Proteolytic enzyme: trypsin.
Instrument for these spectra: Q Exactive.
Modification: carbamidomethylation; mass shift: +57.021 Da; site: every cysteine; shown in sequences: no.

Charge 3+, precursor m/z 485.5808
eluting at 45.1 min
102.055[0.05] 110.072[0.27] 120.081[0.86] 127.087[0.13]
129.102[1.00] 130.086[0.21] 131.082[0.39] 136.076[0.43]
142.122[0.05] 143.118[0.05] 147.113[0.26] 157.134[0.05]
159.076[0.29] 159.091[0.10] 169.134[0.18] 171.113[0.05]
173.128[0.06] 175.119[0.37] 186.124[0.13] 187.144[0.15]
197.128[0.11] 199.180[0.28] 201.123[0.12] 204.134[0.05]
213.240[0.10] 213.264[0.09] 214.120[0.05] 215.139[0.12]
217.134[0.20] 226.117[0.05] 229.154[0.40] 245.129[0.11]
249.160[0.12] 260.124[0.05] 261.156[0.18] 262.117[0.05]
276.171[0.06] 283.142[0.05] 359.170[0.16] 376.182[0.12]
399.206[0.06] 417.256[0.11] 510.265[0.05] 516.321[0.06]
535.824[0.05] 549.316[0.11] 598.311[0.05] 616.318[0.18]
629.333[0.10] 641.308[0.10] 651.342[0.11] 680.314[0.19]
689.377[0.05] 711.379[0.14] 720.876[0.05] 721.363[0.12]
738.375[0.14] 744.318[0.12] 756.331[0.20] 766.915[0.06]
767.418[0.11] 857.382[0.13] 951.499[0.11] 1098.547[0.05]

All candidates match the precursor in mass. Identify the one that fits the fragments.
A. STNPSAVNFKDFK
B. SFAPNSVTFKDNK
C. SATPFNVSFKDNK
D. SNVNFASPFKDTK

Option C, SATPFNVSFKDNK. b and y ions matched to peaks: 1 for A, 5 for B, 11 for C and 1 for D.

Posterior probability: 0.99
Explained peaks:
147.113	y1 +K
261.156	y2 +N
131.082	y2++
376.182	y3 +D
651.342	y5 +FK
738.375	y6 +S
951.499	y8 +NV
1098.547	y9 +F
598.311	y10++ +P
399.206	y10+++
159.076	b2 +SA
260.124	b3 +T
129.102	y1-H2O
130.086	y1-NH3
359.170	internal PFN
120.081	imm F